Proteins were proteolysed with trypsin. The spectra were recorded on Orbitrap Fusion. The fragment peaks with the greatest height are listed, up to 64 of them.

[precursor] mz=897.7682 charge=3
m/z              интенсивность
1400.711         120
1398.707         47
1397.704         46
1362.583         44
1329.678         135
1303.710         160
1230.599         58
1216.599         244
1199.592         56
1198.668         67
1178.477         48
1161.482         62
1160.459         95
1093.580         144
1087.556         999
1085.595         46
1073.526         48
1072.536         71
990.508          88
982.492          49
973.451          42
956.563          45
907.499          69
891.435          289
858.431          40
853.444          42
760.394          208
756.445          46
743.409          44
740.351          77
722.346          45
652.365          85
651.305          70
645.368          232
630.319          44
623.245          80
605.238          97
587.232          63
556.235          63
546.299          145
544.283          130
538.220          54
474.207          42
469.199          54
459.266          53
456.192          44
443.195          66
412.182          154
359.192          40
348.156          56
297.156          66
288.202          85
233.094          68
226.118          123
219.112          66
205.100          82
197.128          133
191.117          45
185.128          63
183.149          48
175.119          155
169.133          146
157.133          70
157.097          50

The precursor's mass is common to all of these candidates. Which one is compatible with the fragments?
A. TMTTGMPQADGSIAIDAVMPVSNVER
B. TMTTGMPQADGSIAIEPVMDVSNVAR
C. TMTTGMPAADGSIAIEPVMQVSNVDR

Best fit: B
Matches among the b and y ions: 8 for A, 16 for B and 3 for C.

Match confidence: very strong
Ions assigned:
m/z 1087.556: y10
m/z 891.435: y8
m/z 1216.599: y11
m/z 645.368: y6
m/z 760.394: y7
m/z 175.119: y1
m/z 412.182: PQAD internal
m/z 169.133: PV-CO internal
m/z 546.299: y5
m/z 1329.678: y12
m/z 197.128: PV internal
m/z 544.283: y10++
m/z 226.118: PQ internal
m/z 1400.711: y13
m/z 605.238: b6-H2O
m/z 1160.459: b12-H2O
m/z 990.508: y9
m/z 205.100: a2
m/z 623.245: b6
m/z 157.133: IA-CO internal
m/z 233.094: b2
m/z 297.156: PQA internal
m/z 443.195: PVMD internal
m/z 185.128: IA internal
m/z 556.235: PQADGS internal
m/z 1199.592: y11-NH3
m/z 459.266: y4
m/z 1178.477: b12
m/z 1362.583: b14
m/z 474.207: b5-H2O
Likely interfering peptide: QQYQTNAAALAQAVASVDDLPDKDR, 3+, precursor 896.78. Ions: y5 630.319, y6 743.409, y7 858.431, y8 973.451, y11 1230.599